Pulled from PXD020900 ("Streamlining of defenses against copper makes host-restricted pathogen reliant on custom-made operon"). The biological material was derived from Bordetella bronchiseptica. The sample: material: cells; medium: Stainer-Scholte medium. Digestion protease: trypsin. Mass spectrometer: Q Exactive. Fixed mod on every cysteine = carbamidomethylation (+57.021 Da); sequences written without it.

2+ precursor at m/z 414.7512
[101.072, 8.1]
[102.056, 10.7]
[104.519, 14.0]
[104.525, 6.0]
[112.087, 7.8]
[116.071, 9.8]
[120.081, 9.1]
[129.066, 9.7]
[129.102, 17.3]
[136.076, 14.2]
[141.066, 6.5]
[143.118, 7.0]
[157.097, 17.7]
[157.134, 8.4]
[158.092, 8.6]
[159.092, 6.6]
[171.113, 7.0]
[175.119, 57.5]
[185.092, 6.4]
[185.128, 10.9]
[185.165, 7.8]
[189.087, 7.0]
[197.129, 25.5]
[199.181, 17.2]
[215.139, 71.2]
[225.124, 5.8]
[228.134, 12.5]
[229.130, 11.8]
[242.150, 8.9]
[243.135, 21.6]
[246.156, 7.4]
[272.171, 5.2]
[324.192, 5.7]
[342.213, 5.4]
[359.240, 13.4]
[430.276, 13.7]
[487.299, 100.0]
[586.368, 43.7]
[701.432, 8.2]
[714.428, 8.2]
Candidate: ELVGALAR
Reliability: 0.99
Other candidates: n/a
Bond coverage: 6 of 7
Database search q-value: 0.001
Taxon: Bordetella bronchiseptica
Measured neutral mass: 827.488 Da
Ion assignments:
- 175.119: y1
- 246.156: y2
- 359.240: y3
- 430.276: y4
- 487.299: y5
- 586.368: y6
- 243.135: b2
- 158.092: y1-NH3
- 229.130: y2-NH3
- 342.213: y3-NH3
- 225.124: b2-H2O
- 324.192: b3-H2O
- 102.056: a1
- 215.139: a2
- 101.072: internal-GA-CO
- 129.066: internal-GA
- 129.102: internal-VG-CO
- 157.097: internal-VG
- 157.134: internal-AL-CO
- 185.128: internal-AL
- 228.134: internal-VGA
- 242.150: internal-GAL
- 112.087: imm(R-NH3)